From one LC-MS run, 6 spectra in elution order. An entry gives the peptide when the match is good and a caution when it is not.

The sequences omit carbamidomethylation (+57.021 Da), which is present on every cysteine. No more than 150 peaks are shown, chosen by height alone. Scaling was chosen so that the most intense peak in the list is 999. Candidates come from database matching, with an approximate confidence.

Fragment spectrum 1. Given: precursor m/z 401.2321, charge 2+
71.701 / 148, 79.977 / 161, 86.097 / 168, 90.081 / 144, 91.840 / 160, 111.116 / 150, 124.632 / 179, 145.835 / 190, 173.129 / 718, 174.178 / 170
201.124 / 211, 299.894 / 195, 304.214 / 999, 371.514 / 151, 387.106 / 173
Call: unknown

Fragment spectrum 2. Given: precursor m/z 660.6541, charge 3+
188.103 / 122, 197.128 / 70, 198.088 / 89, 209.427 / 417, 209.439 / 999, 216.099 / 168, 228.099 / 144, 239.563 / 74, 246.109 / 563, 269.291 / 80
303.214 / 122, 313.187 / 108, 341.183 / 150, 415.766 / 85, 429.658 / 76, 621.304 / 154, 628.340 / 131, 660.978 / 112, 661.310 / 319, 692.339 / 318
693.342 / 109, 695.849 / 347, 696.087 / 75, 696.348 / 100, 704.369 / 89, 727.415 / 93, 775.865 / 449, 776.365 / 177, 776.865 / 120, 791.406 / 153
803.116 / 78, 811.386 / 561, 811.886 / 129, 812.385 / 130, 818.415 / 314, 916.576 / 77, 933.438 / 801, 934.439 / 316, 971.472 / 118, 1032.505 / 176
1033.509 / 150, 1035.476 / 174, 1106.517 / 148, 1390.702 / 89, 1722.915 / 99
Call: unassigned

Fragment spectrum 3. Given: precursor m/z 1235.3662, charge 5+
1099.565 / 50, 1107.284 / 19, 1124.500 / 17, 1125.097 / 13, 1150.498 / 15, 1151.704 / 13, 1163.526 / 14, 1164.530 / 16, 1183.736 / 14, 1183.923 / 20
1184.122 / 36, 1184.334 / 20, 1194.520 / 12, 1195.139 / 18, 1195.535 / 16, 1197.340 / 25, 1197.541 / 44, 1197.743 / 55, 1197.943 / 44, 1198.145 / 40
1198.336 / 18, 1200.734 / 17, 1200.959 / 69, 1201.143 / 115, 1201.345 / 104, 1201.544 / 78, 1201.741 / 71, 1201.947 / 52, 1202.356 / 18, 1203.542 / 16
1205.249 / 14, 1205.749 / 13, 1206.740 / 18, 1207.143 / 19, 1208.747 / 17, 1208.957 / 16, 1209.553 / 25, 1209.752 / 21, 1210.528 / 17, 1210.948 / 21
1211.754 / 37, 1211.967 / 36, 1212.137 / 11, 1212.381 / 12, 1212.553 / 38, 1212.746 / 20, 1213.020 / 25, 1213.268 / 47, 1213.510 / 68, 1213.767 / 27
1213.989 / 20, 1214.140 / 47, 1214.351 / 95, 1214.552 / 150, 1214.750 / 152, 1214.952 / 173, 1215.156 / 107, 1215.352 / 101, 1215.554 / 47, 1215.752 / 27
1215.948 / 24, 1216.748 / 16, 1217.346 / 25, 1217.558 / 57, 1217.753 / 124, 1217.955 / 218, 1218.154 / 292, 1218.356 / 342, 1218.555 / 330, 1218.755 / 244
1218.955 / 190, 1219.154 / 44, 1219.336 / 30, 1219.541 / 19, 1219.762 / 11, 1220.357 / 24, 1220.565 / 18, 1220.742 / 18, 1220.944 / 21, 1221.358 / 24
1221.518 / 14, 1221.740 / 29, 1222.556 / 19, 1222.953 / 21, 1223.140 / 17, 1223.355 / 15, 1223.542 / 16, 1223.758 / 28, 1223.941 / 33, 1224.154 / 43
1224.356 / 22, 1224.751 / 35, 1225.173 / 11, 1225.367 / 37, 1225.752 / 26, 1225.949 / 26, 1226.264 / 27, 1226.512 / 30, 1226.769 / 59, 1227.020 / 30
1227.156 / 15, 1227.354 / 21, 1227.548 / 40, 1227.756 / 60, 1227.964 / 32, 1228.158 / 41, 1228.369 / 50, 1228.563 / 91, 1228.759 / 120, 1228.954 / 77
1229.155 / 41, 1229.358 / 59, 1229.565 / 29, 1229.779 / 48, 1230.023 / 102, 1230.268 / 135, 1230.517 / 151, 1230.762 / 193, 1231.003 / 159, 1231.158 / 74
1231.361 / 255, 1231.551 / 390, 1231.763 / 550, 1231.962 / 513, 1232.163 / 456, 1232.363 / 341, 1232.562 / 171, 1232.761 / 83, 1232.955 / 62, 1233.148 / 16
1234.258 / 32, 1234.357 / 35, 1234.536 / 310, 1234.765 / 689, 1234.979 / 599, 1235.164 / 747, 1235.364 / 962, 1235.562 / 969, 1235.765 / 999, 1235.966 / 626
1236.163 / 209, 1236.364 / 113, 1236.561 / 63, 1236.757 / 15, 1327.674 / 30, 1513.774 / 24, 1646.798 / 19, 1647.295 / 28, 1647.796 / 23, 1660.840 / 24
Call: none found

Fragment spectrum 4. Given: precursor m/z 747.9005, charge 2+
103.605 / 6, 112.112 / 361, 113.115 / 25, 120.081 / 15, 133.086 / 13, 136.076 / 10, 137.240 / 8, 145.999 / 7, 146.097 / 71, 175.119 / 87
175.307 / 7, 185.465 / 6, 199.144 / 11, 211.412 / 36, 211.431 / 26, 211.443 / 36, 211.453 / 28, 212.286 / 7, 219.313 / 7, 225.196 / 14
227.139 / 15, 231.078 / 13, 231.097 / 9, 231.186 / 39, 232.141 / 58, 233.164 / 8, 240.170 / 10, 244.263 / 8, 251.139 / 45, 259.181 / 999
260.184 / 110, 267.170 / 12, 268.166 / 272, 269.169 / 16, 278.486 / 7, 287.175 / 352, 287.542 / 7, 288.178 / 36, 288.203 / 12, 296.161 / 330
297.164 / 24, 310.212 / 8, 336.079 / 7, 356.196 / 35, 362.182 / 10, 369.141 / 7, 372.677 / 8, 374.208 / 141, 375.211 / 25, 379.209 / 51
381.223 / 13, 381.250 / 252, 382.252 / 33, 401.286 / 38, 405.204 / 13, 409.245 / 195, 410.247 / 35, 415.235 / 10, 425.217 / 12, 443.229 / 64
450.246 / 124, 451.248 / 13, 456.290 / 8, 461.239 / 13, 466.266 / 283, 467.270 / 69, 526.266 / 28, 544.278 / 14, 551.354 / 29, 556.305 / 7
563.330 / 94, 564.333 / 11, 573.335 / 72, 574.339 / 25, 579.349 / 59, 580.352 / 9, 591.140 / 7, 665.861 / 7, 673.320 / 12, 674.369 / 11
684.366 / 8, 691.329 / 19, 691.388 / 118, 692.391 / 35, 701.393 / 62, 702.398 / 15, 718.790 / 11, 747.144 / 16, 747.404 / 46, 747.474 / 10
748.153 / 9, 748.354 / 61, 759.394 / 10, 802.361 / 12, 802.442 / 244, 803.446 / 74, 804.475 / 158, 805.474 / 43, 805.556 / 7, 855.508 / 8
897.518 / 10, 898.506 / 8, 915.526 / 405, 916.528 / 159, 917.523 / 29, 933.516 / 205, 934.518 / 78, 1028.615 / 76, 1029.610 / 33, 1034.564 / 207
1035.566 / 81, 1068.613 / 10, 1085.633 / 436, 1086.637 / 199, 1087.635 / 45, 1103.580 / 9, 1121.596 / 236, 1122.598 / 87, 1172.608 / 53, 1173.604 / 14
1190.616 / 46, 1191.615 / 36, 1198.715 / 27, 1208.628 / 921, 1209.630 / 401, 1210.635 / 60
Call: no reliable match

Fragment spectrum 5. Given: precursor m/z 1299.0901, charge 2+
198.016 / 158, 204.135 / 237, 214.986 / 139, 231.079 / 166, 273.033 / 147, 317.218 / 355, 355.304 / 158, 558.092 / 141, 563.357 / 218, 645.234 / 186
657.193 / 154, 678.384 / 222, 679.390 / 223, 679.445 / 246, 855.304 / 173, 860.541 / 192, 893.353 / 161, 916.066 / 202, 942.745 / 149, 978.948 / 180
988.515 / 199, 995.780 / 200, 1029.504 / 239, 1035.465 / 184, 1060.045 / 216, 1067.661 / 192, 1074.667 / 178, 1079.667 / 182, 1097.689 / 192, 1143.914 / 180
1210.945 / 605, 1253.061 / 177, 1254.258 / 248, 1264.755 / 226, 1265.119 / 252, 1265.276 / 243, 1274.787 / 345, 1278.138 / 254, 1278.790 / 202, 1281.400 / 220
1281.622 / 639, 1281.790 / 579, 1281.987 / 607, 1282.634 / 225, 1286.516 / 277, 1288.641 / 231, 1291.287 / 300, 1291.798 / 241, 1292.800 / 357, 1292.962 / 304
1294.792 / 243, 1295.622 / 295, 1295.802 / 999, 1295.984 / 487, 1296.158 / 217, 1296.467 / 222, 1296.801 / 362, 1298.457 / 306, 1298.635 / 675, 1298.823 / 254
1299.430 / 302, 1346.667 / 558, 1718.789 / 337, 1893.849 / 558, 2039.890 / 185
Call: none found

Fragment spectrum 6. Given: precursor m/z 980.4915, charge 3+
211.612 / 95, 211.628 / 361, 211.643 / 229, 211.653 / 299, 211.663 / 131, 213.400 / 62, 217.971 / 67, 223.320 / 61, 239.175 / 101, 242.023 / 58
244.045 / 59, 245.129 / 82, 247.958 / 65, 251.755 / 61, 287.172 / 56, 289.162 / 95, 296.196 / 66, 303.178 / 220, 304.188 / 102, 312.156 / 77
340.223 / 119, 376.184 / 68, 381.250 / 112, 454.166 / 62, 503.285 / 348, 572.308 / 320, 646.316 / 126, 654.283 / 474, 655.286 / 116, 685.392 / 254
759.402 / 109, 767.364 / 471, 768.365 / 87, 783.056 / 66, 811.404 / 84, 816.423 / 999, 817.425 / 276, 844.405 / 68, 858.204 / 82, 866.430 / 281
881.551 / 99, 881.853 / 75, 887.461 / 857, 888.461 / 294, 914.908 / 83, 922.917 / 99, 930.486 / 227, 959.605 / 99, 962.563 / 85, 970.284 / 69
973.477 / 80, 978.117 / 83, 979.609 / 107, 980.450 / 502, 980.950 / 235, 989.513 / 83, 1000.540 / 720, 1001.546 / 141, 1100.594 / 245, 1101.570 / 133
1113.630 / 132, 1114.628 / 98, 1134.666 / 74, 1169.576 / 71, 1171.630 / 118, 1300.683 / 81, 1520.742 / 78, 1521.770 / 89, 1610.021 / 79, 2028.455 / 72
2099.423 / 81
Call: none found

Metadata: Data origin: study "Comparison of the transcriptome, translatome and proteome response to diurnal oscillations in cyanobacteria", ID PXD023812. Organism(s): Synechocystis sp. PCC 6803 substr. GT-I. Bead-beating lysis in 8 M urea/TEAB, DTT/CAA reduction-alkylation, Lys-C then trypsin digestion, C18 Sep-Pak cleanup; nanoLC on 50 cm C18 column, 90 min gradient, Q Exactive HF data-dependent Top 8 acquisition. The sample: strain: PCC 6803 substrain GT-I; material: cells; medium: BG-11; setting: turbidostat photobioreactor, artificial day-night light regime, 7% CO2. Protease: trypsin. Precursors were fragmented using HCD; instrument: Q Exactive HF.